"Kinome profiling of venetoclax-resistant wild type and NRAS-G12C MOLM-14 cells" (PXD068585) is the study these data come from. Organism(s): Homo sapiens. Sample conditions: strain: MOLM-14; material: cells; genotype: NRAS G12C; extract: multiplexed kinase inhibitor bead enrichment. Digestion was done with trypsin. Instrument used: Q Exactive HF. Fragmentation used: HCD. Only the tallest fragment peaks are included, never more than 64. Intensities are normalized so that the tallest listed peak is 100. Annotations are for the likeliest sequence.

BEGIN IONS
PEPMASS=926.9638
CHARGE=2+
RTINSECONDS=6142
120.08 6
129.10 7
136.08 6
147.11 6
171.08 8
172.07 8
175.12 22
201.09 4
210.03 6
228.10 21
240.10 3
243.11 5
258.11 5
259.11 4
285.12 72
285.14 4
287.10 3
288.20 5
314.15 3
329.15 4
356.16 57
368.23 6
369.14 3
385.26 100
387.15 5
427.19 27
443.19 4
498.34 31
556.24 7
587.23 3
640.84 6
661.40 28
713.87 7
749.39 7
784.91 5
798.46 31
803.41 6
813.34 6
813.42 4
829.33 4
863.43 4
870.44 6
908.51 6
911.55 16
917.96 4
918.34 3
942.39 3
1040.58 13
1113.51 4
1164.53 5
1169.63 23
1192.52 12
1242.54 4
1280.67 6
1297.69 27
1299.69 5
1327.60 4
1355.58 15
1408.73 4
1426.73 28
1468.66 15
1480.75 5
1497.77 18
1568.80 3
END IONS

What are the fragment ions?
175.12: y1, 288.20: y2, 385.26: y3, 498.34: y4, 661.40: y5, 798.46: y6, 911.55: y7, 1040.58: y8, 1169.63: y9, 1297.69: y10, 1426.73: y11, 713.87: y11^2+, 1497.77: y12, 749.39: y12^2+, 1568.80: y13, 784.91: y13^2+, 813.42: y14^2+, 870.44: y16^2+, 171.08: b2, 228.10: b3, 285.12: b4, 356.16: b5, 427.19: b6, 556.24: b7, 813.34: b9, 942.39: b10, 1192.52: b12, 1355.58: b13, 1468.66: b14, 368.23: y3-17, 1280.67: y10-17, 640.84: y10-17^2+, 1408.73: y11-18, 1480.75: y12-17, 1164.53: a12, 917.96: parent-18^2+, 172.07: GGG internal, 201.09: AE internal, 240.10: EQ-18 internal, 243.11: GGGA internal, 258.11: EQ internal, 329.15: AEQ internal, 369.14: EQE-18 internal, 387.15: EQE internal, 136.08: imm(Y)

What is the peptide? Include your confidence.
#1 (ac)-AGGGAAEQEELHYIPIR - probable

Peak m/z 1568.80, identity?
What appears at m/z 1568.80 is y13, namely the last 13 residues (AAEQEELHYIPIR), charge 1+.